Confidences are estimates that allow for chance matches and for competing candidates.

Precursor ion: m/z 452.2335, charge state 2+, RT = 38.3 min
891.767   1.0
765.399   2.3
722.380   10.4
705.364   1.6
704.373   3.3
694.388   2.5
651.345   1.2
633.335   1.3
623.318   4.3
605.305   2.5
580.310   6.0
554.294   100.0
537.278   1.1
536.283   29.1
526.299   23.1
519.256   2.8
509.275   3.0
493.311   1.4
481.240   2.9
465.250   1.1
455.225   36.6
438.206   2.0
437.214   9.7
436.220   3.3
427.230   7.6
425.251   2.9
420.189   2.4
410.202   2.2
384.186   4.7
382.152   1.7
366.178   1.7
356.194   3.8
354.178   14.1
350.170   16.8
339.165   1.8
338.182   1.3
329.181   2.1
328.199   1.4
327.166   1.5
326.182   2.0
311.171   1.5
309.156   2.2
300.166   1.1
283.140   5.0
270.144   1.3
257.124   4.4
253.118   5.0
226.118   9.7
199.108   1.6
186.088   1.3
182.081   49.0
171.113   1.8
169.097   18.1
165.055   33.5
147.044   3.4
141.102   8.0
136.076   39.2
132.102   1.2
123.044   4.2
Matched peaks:
182.081	y1
253.118	y2
350.170	y3
199.108	b2
327.166	b3
384.186	b4
455.225	b5
554.294	b6
651.345	b7
722.380	b8
309.156	b3-H2O
366.178	b4-H2O
437.214	b5-H2O
536.283	b6-H2O
633.335	b7-H2O
704.373	b8-H2O
171.113	a2
356.194	a4
427.230	a5
526.299	a6
694.388	a8
141.102	int. PA-CO
169.097	int. PA
186.088	int. QG
226.118	int. PQ
257.124	int. QGA
283.140	int. PQG
354.178	int. PQGA
136.076	immonium Y
Leading candidate: TPQGAVPAY
Assignment confidence: almost certain, 99%
PTMs: none | Formula: C41H62N10O13 | Calculated mass: 902.4498 Da | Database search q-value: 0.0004 | Taxon: Homo sapiens | Observed mass: 902.452 Da | Stretches of unproven order: T1-P2

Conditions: Origin (species): Homo sapiens. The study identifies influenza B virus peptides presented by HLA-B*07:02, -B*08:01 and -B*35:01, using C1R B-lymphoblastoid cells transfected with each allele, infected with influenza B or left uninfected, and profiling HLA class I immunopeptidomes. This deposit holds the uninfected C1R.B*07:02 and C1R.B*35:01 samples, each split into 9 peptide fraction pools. Sample conditions: strain: C1R.B*35:01; material: B-lymphoblastoid cells; genotype: transfected with HLA-B*35:01; treatment: uninfected; extract: HLA class I peptides immunopurified with W6/32 antibody; fraction: pool 9. Which protease was used? None; the peptides were measured undigested. The measurements were made on Q Exactive.